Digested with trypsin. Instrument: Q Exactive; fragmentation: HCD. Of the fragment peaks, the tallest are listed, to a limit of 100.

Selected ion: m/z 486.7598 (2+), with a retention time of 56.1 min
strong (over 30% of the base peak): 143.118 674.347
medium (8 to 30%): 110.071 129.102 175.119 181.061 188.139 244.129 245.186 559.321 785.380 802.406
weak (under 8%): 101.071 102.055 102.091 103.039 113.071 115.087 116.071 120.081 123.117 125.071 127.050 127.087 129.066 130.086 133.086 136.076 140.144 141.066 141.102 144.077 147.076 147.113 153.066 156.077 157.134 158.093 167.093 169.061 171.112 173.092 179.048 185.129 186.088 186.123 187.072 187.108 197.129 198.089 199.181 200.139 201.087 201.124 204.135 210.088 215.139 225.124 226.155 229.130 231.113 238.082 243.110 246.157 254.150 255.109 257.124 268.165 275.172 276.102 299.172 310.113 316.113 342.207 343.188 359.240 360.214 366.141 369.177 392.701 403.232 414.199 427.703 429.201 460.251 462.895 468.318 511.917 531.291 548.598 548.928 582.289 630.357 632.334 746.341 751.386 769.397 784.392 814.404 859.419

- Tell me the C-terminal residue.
  Arginine, written R.

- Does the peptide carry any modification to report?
  Yes, the peptide has carbamidomethylation on the N-terminus.

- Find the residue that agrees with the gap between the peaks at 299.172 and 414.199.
  The two peaks differ by 115.027; this matches aspartate (D), residue mass 115.027.

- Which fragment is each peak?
  101.071  imm(Q)
102.055  imm(E)
143.118  a1
157.134  int IA-CO
158.093  y1-NH3
171.112  b1
173.092  int AE-CO
175.119  y1
185.129  int IA
187.072  int DA
201.087  int AE
229.130  y2-NH3
246.157  y2
299.172  b2
316.113  int DAE
359.240  y3
392.701  y7-H2O²⁺
414.199  b3
429.201  int DAEI
559.321  y5
674.347  y6
784.392  y7-H2O
785.380  y7-NH3
802.406  y7

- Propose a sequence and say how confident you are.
  (cam)-LQDAEIAR, 90%

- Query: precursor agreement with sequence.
  The calculated m/z comes out at 486.7591, for an error of +1.5 ppm.

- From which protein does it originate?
  Protein S100-A6 (S100A6, P06703), residues 48 to 55.

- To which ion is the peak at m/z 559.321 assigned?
  It is y5 at m/z 559.321: the last 5 residues (AEIAR), charge 1+.